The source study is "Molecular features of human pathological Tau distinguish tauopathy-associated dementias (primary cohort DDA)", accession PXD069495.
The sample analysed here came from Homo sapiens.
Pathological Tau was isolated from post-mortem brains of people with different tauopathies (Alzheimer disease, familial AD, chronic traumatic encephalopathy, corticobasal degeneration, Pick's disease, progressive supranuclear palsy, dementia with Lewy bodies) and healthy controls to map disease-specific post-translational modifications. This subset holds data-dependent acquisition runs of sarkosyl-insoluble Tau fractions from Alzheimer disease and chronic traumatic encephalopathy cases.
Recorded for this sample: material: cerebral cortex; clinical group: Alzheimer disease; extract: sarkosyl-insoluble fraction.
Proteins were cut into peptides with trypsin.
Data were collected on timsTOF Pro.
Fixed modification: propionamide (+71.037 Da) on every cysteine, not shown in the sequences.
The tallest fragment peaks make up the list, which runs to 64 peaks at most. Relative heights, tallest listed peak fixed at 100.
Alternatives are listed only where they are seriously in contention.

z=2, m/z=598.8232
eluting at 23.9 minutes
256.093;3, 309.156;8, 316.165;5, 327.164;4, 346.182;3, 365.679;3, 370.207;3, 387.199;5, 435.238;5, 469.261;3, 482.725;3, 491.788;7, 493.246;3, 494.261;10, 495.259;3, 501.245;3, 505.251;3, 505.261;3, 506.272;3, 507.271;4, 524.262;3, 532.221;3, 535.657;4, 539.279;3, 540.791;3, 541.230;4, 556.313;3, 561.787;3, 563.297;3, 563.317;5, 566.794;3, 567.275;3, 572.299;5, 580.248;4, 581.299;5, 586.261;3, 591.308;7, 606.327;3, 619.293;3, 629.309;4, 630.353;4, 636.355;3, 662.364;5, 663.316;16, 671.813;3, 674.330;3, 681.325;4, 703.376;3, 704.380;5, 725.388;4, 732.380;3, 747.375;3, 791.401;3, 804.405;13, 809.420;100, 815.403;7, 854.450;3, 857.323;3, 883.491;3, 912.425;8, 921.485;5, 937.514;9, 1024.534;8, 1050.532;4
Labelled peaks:
494.261 → y4
809.420 → y7
937.514 → y8
469.261 → y8 2+
1024.534 → y9
563.297 → y10 2+
556.313 → b6
703.376 → b7
921.485 → b9
1050.532 → b10
791.401 → y7-H2O
370.207 → b4-H2O
539.279 → b6-NH3
316.165 → internal PAF
663.316 → internal PAFFAE
Matches:
1. ATSKPAFFAEK: 99%
Modifications: none
Molecular formula: C56H85N13O16
Calculated mass: 1195.6237 Da
Precursor error: +6.8 ppm
Matched intensity: 47%
Bond coverage: 8 of 10
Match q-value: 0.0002
Protein's organism: Homo sapiens
Neutral mass: 1195.632 Da
Termini: one end was not made by the enzyme
Order not fixed by the main ion series: P5-A6, F8-A9